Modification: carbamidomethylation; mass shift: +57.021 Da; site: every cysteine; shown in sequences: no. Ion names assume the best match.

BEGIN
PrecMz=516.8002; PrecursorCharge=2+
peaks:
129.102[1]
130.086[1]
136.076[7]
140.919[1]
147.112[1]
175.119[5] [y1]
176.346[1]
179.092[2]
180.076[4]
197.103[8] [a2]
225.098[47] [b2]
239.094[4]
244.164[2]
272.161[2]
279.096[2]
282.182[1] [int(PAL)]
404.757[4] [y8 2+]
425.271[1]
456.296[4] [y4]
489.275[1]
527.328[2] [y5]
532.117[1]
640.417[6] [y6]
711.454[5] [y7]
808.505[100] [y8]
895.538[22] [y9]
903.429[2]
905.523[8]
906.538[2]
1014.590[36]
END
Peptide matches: {"HSPALAPALR": "99%"}
PTMs: none
Theoretical neutral mass: 1031.5876 Da
Precursor error: -1.7 ppm
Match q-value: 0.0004
From protein: Cell division control protein 45 homolog (LOC113494505, A0A7E5VK35)
Location: 269-278
Protein's organism: Trichoplusia ni

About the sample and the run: Species listed for the study: Spodoptera frugiperda and Trichoplusia ni. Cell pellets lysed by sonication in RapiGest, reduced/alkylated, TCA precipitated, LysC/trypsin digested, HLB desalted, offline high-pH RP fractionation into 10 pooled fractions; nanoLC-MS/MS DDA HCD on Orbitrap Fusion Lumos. Conditions of this sample: strain: High Five; material: cells; extract: tryptic peptides, high pH reversed-phase prefractionated; method: MaxQuant Andromeda peak list, HCD FTMS. The enzyme used for digestion was trypsin. Fragments with a clear isotope pattern were recalculated as singly charged ions.